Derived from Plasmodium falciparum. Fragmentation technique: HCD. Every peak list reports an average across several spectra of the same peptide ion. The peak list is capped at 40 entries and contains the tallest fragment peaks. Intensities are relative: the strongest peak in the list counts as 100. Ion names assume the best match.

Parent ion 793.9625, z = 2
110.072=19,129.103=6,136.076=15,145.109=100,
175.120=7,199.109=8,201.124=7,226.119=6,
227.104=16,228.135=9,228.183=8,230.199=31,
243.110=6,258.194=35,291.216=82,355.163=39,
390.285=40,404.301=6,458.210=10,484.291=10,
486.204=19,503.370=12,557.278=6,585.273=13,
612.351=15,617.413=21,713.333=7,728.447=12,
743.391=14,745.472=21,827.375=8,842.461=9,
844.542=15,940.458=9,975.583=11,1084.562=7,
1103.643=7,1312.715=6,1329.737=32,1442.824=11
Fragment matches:
145.11  whole tag
199.11  internal PE-CO
227.10  internal PE
228.14  internal VQ
230.20  a1
243.11  internal QN
258.19  b1
291.22  y1
355.16  internal PEQ
390.29  y2
484.29  b3
486.20  internal PEQM
503.37  y3
585.27  internal PEQMV
612.35  b4
617.41  y4
713.33  internal PEQMVQ
728.45  y5-NH3
743.39  b5
745.47  y5
842.46  b6
844.54  y6
975.58  y7
1084.56  b8
1103.64  y8
1312.72  y10-NH3
1329.74  y10
Top candidate: (+144.10)-LPEQMVQNIVK(+144.10)
Match probability: 0.99
Mods: an iTRAQ 4-plex tag on the N-terminus and an iTRAQ 4-plex tag on K11
Molecular formula: C65[13C]6H123N17[15N]2O19S
Residues the ladder does not order: P2-E3